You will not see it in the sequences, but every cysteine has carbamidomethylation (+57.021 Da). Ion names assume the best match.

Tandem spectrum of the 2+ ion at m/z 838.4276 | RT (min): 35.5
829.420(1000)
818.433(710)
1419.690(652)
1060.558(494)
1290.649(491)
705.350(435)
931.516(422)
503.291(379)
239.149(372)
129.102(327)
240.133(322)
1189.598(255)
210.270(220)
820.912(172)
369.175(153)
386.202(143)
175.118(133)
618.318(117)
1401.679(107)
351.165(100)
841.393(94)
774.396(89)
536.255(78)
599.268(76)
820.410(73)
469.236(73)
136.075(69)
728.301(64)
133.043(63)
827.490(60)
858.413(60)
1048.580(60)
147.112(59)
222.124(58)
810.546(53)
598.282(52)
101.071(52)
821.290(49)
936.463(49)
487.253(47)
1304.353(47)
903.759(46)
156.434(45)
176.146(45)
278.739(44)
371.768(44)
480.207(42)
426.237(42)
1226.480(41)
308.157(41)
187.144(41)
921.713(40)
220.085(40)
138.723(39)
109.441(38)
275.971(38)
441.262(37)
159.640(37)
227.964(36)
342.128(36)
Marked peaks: {"y1": 175.118, "y5": 503.291, "y6": 618.318, "y7": 705.350, "y8": 818.433, "y9": 931.516, "y10": 1060.558, "y11": 1189.598, "y12": 1290.649, "y13": 1419.690, "y14^2": 774.396, "b3": 386.202, "b4": 487.253, "b7": 858.413, "y13-H2O": 1401.679, "b2-H2O": 239.149, "b2-NH3": 240.133, "b3-NH3": 369.175, "b4-H2O": 469.236, "b5-H2O": 598.282, "b5-NH3": 599.268, "b6-NH3": 728.301, "b7-NH3": 841.393, "a1": 101.071, "precursor-H2O^2": 829.420}
Shortlist:
- QKETEEILSDSGLAR, 99%
Precursor mass error: -1.1 ppm
Explained intensity: 75%
Protein: Uncharacterized protein LOC116287130 isoform X1 (LOC116287130, A0A6P8HAV6)
Order not fixed by the main ion series: S11-A14

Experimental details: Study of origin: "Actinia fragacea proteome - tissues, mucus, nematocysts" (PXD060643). Source organism: Actinia fragacea. The sample: extract: SDT buffer protein extract, trypsin digest. Protease for the digest: trypsin. The mass spectrometer used for acquisition was Q Exactive HF.